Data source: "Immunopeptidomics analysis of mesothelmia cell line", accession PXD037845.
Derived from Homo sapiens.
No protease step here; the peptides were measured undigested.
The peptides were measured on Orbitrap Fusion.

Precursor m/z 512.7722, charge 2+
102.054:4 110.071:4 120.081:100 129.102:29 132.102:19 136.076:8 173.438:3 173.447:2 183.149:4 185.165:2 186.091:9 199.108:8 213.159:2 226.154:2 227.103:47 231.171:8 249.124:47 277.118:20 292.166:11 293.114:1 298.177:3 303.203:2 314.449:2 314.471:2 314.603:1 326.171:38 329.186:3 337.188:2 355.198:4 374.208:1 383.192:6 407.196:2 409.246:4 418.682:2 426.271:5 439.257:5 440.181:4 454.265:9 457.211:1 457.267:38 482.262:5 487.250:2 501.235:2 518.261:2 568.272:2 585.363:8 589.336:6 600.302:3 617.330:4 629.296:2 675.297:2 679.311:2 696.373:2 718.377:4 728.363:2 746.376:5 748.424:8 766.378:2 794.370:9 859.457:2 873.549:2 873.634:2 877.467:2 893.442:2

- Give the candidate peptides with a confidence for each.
  1. FEYKPEVI (very strong, 99%)

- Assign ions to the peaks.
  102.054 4 imm E
110.071 4 ?
120.081 100 imm F
129.102 29 ?
132.102 19 y1
136.076 8 imm Y
173.438 3 ?
173.447 2 ?
183.149 4 ?
185.165 2 ?
186.091 9 ?
199.108 8 PE-CO internal
213.159 2 y2-H2O
226.154 2 KP internal
227.103 47 PE internal
231.171 8 y2
249.124 47 a2
277.118 20 b2
292.166 11 YK internal
293.114 1 EY internal
298.177 3 ?
303.203 2 ?
314.449 2 ?
314.471 2 ?
314.603 1 ?
326.171 38 PEV internal
329.186 3 ?
337.188 2 KPE-H2O internal
355.198 4 KPE internal
374.208 1 ?
383.192 6 ?
407.196 2 ?
409.246 4 ?
418.682 2 ?
426.271 5 ?
439.257 5 y4-H2O
440.181 4 b3
454.265 9 KPEV internal
457.211 1 ?
457.267 38 y4
482.262 5 ?
487.250 2 ?
501.235 2 ?
518.261 2 EYKP internal
568.272 2 b4
585.363 8 y5
589.336 6 ?
600.302 3 ?
617.330 4 ?
629.296 2 ?
675.297 2 ?
679.311 2 ?
696.373 2 ?
718.377 4 ?
728.363 2 ?
746.376 5 ?
748.424 8 y6
766.378 2 a6
794.370 9 b6
859.457 2 y7-H2O
873.549 2 ?
873.634 2 ?
877.467 2 y7
893.442 2 b7